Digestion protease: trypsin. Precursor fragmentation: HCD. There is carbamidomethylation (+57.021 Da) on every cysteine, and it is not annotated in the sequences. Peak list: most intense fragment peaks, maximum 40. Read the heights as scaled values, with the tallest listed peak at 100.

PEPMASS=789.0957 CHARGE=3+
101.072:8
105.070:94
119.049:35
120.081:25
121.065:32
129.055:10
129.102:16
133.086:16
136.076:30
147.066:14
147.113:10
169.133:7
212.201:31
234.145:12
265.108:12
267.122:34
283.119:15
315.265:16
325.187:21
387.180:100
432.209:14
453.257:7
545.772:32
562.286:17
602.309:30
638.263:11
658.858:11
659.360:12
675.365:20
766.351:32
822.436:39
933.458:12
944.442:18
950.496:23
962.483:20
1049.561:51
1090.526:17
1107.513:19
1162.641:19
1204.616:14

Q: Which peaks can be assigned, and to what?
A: 147.113 = y1; 234.145 = y2; 562.286 = y5; 675.365 = y6; 822.436 = y7; 950.496 = y8; 1049.561 = y9; 1162.641 = y10; 766.351 = b7; 432.209 = b8++; 962.483 = b9; 1090.526 = b10; 545.772 = b10++; 602.309 = b11++; 658.858 = b12++; 129.102 = y1-H2O; 933.458 = y8-NH3; 325.187 = int(PVQ); 638.263 = int(PCPDPA); 101.072 = imm Q; 120.081 = imm F; 659.360 = b12++ iso1

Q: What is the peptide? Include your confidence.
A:
1) KPCPDPAPVQLIVQFLEQASK	confident

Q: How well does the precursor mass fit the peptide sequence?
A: Since the calculated m/z is 789.0910, the error works out to +6.0 ppm.

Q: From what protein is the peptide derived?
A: Integrator complex subunit 8 (INTS8, Q75QN2), residues 40 to 60.

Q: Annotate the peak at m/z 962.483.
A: That peak, m/z 962.483, is b9: the first 9 residues (KPCPDPAPV), charge 1+.

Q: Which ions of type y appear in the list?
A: y1, y2, y5, y6, y7, y8, y9 and y10.